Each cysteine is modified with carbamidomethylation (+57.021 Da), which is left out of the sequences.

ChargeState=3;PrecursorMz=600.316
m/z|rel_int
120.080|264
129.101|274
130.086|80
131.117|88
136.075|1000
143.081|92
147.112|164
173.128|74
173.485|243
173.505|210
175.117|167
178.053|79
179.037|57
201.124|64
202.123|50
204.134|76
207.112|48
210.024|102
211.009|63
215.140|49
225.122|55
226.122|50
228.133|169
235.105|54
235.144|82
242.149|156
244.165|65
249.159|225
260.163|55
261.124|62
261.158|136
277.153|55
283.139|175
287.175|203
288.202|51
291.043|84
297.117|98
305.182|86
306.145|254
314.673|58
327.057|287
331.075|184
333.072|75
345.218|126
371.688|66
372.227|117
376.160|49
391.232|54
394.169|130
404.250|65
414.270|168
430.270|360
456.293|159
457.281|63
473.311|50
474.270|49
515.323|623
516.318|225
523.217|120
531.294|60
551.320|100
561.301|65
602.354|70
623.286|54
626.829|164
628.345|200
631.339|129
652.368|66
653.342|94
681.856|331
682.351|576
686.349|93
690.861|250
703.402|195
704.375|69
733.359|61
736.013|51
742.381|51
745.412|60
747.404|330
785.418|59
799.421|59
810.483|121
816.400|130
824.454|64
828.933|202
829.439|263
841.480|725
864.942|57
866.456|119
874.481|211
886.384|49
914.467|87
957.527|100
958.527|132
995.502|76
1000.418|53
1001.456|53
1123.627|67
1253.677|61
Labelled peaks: y1 at 175.12 | y2 at 288.20 | y4 at 516.32 | y5 at 631.34 | y7 at 841.48 | y10 at 1123.63 | y11^2 at 626.83 | y12^2 at 690.86 | y13^2 at 747.40 | y14^2 at 828.93 | b2 at 143.08 | b3 at 306.15 | y7-17 at 824.45 | y12-18^2 at 681.86 | y12-17^2 at 682.35 | N[-17.0265]GK internal at 283.14 | imm(Y) at 136.08 | y14^2+i at 829.44
Likeliest peptide: AAYLQEN[-17.0265]GKPLDEVLR [70%] / anything else [30%]

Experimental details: The sample derives from Mus musculus. The peptides come from proteins digested with trypsin. Spectra were recorded on Orbitrap Fusion Lumos using HCD fragmentation.